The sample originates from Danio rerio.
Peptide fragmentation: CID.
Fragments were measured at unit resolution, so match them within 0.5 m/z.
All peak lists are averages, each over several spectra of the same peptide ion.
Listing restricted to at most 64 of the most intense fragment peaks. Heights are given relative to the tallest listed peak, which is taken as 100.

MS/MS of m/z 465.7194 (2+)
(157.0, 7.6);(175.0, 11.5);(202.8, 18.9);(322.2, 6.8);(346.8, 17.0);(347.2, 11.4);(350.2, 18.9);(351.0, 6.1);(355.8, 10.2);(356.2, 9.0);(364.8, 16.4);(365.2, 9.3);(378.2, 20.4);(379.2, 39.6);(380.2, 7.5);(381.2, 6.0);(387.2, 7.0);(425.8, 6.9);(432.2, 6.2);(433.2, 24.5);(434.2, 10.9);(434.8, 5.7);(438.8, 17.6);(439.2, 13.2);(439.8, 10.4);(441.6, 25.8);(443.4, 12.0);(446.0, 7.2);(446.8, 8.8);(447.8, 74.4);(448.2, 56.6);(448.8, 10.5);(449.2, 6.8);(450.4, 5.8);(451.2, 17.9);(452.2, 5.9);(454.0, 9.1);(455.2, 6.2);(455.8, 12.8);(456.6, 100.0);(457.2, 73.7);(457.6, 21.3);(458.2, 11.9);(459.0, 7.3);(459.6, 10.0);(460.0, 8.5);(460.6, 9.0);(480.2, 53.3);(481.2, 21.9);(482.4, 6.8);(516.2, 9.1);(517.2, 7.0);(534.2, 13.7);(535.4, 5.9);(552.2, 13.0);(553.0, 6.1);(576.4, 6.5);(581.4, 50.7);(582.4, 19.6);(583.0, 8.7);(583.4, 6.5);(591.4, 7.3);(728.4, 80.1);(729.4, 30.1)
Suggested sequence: SDFTTGFR
How sure: 99%
Lower-ranked matches: none close
PTMs: none; Calculated monoisotopic mass: 929.4243 Da; Intensity explained: 45%; Residues whose order the peaks leave open: S1-D2, G6-R8
Annotation: 379.2 (y3), 480.2 (y4), 581.4 (y5), 728.4 (y6), 364.8 (y6++), 350.2 (b3), 451.2 (b4), 552.2 (b5), 433.2 (b4-H2O), 534.2 (b5-H2O), 175.0 (a2 or y1), 456.6 (parent-H2O++), 380.2 (y3 iso1), 452.2 (b4 iso1), 481.2 (y4 iso1), 582.4 (y5 iso1), 729.4 (y6 iso1)